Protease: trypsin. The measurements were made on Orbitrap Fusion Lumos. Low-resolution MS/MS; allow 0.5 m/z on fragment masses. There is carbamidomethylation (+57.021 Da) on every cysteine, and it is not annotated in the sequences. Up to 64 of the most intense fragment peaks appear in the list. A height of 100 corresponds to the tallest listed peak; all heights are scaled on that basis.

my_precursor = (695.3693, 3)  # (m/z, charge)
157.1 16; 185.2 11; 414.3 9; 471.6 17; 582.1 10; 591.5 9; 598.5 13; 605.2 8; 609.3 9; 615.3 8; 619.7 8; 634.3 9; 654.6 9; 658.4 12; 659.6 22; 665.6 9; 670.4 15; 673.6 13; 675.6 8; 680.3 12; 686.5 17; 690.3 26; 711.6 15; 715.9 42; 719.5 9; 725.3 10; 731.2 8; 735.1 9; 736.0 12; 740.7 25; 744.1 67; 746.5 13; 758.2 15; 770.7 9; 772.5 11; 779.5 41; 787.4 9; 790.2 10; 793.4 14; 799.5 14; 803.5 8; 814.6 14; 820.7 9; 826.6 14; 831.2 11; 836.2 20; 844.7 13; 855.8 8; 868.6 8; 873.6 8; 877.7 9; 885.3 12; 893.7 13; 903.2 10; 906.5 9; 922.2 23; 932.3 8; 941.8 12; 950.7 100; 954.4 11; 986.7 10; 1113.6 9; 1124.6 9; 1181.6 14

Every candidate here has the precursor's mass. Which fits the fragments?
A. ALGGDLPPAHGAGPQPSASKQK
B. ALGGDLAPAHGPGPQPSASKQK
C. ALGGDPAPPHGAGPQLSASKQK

B
Looking at matched b and y ions, we get 11 for A, 16 for B and 11 for C.

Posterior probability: 0.99
Annotation:
157.1,a2
185.2,b2
414.3,b5
591.5,y12++
615.3,y19+++
670.4,b15++
744.1,y15++
779.5,y16++
836.2,y17++
873.6,y8
893.7,y18++
922.2,y19++
950.7,y20++
1124.6,y11
1181.6,y12